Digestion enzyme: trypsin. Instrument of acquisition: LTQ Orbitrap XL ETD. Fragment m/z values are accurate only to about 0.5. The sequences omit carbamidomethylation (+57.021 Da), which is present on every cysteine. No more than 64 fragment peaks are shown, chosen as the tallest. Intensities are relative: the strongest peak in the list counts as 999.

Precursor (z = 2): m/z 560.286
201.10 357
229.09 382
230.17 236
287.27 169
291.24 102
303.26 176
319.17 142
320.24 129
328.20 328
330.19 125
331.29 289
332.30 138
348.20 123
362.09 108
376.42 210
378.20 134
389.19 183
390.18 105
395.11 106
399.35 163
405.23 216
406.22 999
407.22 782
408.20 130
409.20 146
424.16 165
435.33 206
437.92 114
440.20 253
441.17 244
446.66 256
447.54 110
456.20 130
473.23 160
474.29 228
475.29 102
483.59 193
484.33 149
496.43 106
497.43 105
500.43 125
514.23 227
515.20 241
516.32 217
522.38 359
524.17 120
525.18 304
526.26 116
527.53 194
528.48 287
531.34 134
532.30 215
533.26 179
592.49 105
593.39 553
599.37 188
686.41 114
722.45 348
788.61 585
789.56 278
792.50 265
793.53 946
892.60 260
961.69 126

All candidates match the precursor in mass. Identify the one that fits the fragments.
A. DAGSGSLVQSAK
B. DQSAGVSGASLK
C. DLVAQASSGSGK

DLVAQASSGSGK, labeled C.

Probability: 0.99
Labelled peaks: {"201.10": "a2", "229.09": "b2", "291.24": "y3", "328.20": "b3", "331.29": "y4-NH3", "348.20": "y4", "399.35": "b4", "435.33": "y5", "522.38": "y6", "593.39": "y7", "792.50": "y9"}